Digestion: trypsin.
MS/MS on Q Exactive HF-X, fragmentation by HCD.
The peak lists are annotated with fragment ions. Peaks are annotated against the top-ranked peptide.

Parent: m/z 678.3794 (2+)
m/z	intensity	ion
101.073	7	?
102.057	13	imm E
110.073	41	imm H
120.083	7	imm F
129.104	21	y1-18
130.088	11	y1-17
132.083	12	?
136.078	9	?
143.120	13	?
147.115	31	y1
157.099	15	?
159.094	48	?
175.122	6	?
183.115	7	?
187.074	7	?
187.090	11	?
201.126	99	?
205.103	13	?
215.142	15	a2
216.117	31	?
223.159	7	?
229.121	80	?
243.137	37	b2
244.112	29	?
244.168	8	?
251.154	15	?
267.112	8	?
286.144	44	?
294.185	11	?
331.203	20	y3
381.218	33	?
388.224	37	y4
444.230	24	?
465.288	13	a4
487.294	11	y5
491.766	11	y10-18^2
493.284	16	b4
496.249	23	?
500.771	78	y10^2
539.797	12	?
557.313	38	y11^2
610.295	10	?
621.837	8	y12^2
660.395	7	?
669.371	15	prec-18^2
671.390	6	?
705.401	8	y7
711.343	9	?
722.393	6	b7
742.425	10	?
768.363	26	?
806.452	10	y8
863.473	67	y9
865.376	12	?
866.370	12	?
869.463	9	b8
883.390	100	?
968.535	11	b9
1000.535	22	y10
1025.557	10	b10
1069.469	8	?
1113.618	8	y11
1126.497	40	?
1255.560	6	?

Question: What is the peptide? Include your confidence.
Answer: LELHGTAFVGPSK (confidence 0.99)